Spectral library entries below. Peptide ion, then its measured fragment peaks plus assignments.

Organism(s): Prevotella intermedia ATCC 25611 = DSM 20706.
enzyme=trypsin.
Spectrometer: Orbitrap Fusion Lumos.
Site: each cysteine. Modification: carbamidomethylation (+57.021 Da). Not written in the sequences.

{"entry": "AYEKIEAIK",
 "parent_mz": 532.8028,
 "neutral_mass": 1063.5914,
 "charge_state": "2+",
 "data": [[84.081, 31, "immonium K-NH3"], [86.097, 45, "immonium L/I"], [99.092, 9], [101.071, 16], [102.055, 11, "immonium E"], [110.072, 13], [120.081, 58], [129.103, 100, "y1-H2O"], [130.087, 39, "y1-NH3"], [133.044, 20], [136.077, 62, "immonium Y"], [147.114, 72, "y1"], [155.083, 8], [165.103, 10], [171.078, 13], [175.120, 22], [183.150, 8], [185.094, 11], [189.088, 14], [204.136, 21], [207.114, 68, "a2"], [213.088, 9], [217.083, 30], [230.115, 9], [235.109, 23, "b2"], [240.136, 14], [245.097, 10], [246.183, 10], [258.147, 8], [274.190, 45], [276.137, 13], [327.206, 28], [333.089, 16], [355.111, 9], [364.154, 8, "b3"], [391.205, 70], [406.751, 11, "y7-H2O 2+"], [418.690, 10], [460.281, 9, "y4"], [463.219, 10], [476.750, 68], [492.240, 28], [497.289, 20, "y8 2+"], [503.262, 15], [504.291, 19], [524.239, 21], [524.289, 10], [544.187, 23], [562.287, 9], [573.366, 19, "y5"], [574.300, 56], [612.340, 8], [657.274, 15], [676.340, 14], [685.333, 16], [699.349, 22], [701.462, 20, "y6"], [702.359, 29], [734.378, 9, "b6"], [805.415, 12, "b7"], [830.506, 34, "y7"], [836.373, 14], [849.429, 30], [855.439, 18]]}
Confidence: almost certain, 99%

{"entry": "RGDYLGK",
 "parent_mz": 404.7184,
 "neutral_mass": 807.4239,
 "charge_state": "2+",
 "data": [[72.080, 2], [84.080, 39, "immonium K-NH3"], [86.096, 42, "immonium L/I"], [101.107, 3, "immonium K"], [102.054, 3], [110.071, 4], [112.086, 2, "immonium R-NH3"], [115.086, 1], [120.080, 100], [129.102, 77, "y1-H2O"], [130.086, 35, "y1-NH3"], [130.100, 1], [136.075, 13, "immonium Y"], [141.102, 4], [143.117, 4], [147.112, 32, "y1"], [157.108, 3], [162.091, 5], [166.113, 2], [169.097, 3], [175.118, 3], [186.123, 36, "y2-H2O"], [187.107, 7, "y2-NH3"], [189.087, 2], [197.103, 2, "b2-NH3"], [204.134, 36, "y2"], [207.112, 16], [214.129, 2, "b2"], [215.139, 2], [217.081, 6], [217.097, 3], [231.156, 3], [235.107, 4], [257.172, 6], [270.108, 3], [275.207, 3], [299.207, 4, "y3-H2O"], [312.130, 7, "b3-NH3"], [317.218, 5, "y3"], [329.156, 67, "b3"], [332.229, 12], [346.140, 3], [387.187, 2], [433.170, 2], [445.312, 9], [464.225, 6, "a4"], [475.193, 5, "b4-NH3"], [491.236, 1], [492.219, 53, "b4"], [533.291, 2], [556.344, 3], [560.283, 4], [574.355, 7], [577.308, 31, "a5"], [605.303, 15, "b5"], [617.302, 1], [634.330, 9, "a6"], [638.348, 2], [643.370, 2], [646.299, 2], [661.386, 24], [662.324, 15, "b6"], [679.356, 2], [680.334, 7]]}
Confidence: almost certain, 99%

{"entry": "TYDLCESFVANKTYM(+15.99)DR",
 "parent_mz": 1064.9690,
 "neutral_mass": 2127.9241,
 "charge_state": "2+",
 "data": [[129.102, 10], [133.043, 10, "immonium C(cam)"], [136.076, 8, "immonium Y"], [175.119, 32, "y1"], [201.124, 5], [212.102, 7], [219.080, 6], [237.123, 50, "a2"], [265.118, 20, "b2"], [274.121, 8, "int LC"], [279.098, 10, "int YD"], [290.081, 12, "int CE"], [290.147, 7, "y2"], [303.177, 8], [359.102, 7, "int CES-H2O"], [362.136, 5, "b3-H2O"], [373.183, 8, "y3-CH4SO"], [375.142, 9], [377.113, 5, "int CES"], [380.146, 100, "b3"], [389.146, 6, "int DLC"], [493.229, 15, "b4"], [508.116, 6], [524.180, 6, "int CESF"], [536.245, 8, "y4-CH4SO"], [556.219, 5], [600.243, 7, "y4"], [637.294, 16, "y5-CH4SO"], [653.260, 7, "b5"], [701.290, 8, "y5"], [765.393, 14, "y6-CH4SO"], [786.855, 8, "y13-CH4SO 2+"], [813.497, 16], [818.859, 6, "y13 2+"], [829.387, 10, "y6"], [879.434, 22, "y7-CH4SO"], [933.431, 9], [943.430, 15, "y7"], [950.469, 47, "y8-CH4SO"], [988.493, 6], [997.432, 6, "y8-NH3"], [1014.466, 30, "y8"], [1032.975, 9, "precursor-CH4SO 2+"], [1033.476, 14, "precursor-CH4SO 2+ iso1"], [1049.538, 30, "y9-CH4SO"], [1113.537, 15, "y9"], [1123.545, 12], [1173.536, 6], [1196.608, 23, "y10-CH4SO"], [1260.607, 9, "y10"], [1283.637, 39, "y11-CH4SO"], [1329.640, 6], [1347.632, 18, "y11"], [1366.648, 7], [1410.723, 7], [1412.708, 34], [1413.691, 15], [1476.681, 13, "y12"], [1516.953, 5], [1526.782, 7], [1572.714, 31, "y13-CH4SO"], [1636.705, 12, "y13"], [1800.823, 7, "y15-CH4SO"], [1900.112, 6]]}
Confidence: almost certain, 99%

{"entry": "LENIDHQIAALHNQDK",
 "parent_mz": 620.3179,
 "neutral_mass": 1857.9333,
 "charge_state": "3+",
 "data": [[110.071, 34, "immonium H"], [120.080, 9], [124.639, 7], [127.268, 6], [129.102, 60, "y1-H2O"], [130.086, 16, "y1-NH3"], [136.076, 12], [136.490, 8], [138.382, 7], [143.118, 7], [147.113, 35, "y1"], [178.245, 17], [200.139, 20], [201.124, 12], [204.403, 8], [210.312, 9], [215.139, 100, "a2"], [243.134, 50, "b2"], [253.093, 12, "int DH"], [261.666, 8], [266.125, 13, "int HQ"], [321.154, 28, "y5 2+"], [329.227, 10], [357.178, 19, "b3"], [373.171, 14, "y3-NH3"], [377.696, 14, "y6 2+"], [380.168, 8, "int HNQ"], [381.152, 15, "int DHQ"], [396.733, 9], [404.463, 9], [425.707, 14, "b7 2+"], [435.702, 11], [468.253, 11], [480.221, 13, "int NIDH"], [495.195, 11, "int HNQD"], [504.242, 40, "y4"], [530.770, 9], [531.271, 14], [560.303, 16, "y10-H2O 2+"], [576.622, 15], [608.278, 13], [611.802, 12], [614.323, 13], [637.834, 28, "y11 2+"], [641.302, 52, "y5"], [686.345, 13, "y12-H2O 2+"], [686.833, 13, "y12-NH3 2+"], [695.346, 20, "y12 2+"], [735.867, 12], [747.393, 11], [751.889, 18, "y13 2+"], [754.385, 26, "y6"], [800.400, 24, "y14-NH3 2+"], [808.912, 62, "y14 2+"], [825.421, 44, "y7"], [850.409, 18, "b7"], [864.926, 19, "y15-NH3 2+"], [873.432, 40, "y15 2+"], [876.433, 26], [879.423, 23], [896.460, 58, "y8"], [1009.544, 39, "y9"], [1035.519, 13], [1105.569, 14, "b10"]]}
Confidence: almost certain, 99%